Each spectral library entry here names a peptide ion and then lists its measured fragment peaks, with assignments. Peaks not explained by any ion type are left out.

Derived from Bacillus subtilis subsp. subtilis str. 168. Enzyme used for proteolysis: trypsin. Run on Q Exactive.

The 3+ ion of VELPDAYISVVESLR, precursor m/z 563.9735
136.0762 90 imm Y
175.1191 38 y1+
201.1236 58 a2+
213.0880 22 int(PD)
229.1196 61 b2+
284.1242 44 int(PDA)
375.2362 34 y3+
504.2764 35 y4+
603.3460 83 y5+
625.3228 31 b6+
789.4429 100 y7+
Estimated probability: 99%

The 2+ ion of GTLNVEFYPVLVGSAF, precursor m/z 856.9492
120.0811 64 imm F
129.1028 12 int(VG-CO)
131.0819 12 a2+
136.0757 27 imm Y
157.0974 10 int(VG)
159.0771 28 b2+
166.0867 100 y1+
169.1337 30 int(PV-CO)
185.1659 16 int(VL-CO)
186.1250 11 int(NV-CO)
197.1289 35 int(PV)
198.0877 59 int(GSA-H2O)
213.1606 14 int(VL)
214.1194 17 int(NV)
216.0989 11 int(GSA)
226.1187 33 int(VGS-H2O)
228.1353 23 int(LN)
229.1172 6 int(VE)
237.1237 71 y2+
244.1308 9 int(VGS)
254.1501 26 b3-H2O+
277.1197 6 int(EF)
310.2127 64 int(PVL)
315.1671 6 int(VGSA)
343.1605 9 int(NVE)
360.1933 7 int(YPV)
363.1668 22 y4-H2O+
381.1780 11 y4+
386.2046 11 b4+
409.2809 22 int(PVLV)
457.2808 6 a5+
468.2487 11 b5-NH3+
480.2505 12 y5+
485.2748 20 b5+
593.3307 10 y6+
614.3187 7 b6+
743.3732 9 b7-H2O+
744.3626 6 b7-NH3+
789.4563 18 y8+
906.4362 23 b8-H2O+
924.4442 30 b8+
1120.5706 29 b10+
Estimated probability: 99%

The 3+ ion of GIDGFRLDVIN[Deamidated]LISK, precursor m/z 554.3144
120.0814 14 imm F
129.1025 12 y1-H2O+
130.0865 4 y1-NH3+
143.1181 100 a2+
147.1128 11 y1+
171.1130 13 b2+
173.1289 12 int(IS-CO)
201.1238 7 int(IS)
216.1344 5 y2-H2O+
229.1172 3 int(ID)
234.1451 25 y2+
286.1411 1 b3+
347.2290 3 y3+
460.3118 5 y4+
575.3409 1 y5+
1375.8043 24 y12+
1490.8242 57 y13+
Estimated probability: 98%

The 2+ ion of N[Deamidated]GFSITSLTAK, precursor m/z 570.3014
120.0810 100 imm F
129.1022 10 y1-H2O+
130.0862 5 y1-NH3+
145.0606 5 a2+
147.1128 8 y1+
173.0558 6 b2+
189.0864 6 int(TS)
197.1284 5 int(IT-H2O)
200.1393 2 y2-H2O+
201.1235 5 y2-NH3+
207.1131 2 int(FS-CO)
215.1389 5 int(IT)
218.1507 7 y2+
235.1075 5 int(FS)
292.1288 4 a3+
302.1721 2 y3-NH3+
319.1984 9 y3+
320.1224 2 b3+
389.1449 5 b4-H2O+
403.2215 2 int(TSLT)
407.1577 1 b4+
432.2793 3 y4+
519.3126 6 y5+
620.3608 22 y6+
733.4460 10 y7+
802.4609 2 y8-H2O+
820.4787 24 y8+
Estimated probability: 98%